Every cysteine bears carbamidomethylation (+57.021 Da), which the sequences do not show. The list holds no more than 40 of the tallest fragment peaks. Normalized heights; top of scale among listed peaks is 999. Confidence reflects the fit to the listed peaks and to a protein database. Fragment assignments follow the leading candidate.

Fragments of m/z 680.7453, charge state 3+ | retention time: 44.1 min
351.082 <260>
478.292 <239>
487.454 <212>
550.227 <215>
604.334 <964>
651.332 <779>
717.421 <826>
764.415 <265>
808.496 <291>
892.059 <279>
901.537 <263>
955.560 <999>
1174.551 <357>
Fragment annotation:
604.334 y6
717.421 y7
901.537 y9
808.496 b8
955.560 b9
478.292 b9++
Shortlist:
  LALKPDGLFLAAILGGETLK (prob. 0.90)
Molecular formula: C96H162N22O26; Theoretical neutral mass: 2039.2031 Da; Precursor error: +5.4 ppm; Bonds covered: 5 of 19; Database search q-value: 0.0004; Observed mass: 2039.214 Da; Order taken from the database: L1-L8, L10-A11, A12-I13, G15-K20

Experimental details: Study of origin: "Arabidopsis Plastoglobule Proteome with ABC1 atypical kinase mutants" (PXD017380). Biological source: Arabidopsis thaliana. Recorded for this sample: strain: Col-0; time: 2.5 weeks growth; medium: soil, 16 hour photoperiod. Digestion was done with trypsin. The experiment used Q Exactive as its mass spectrometer.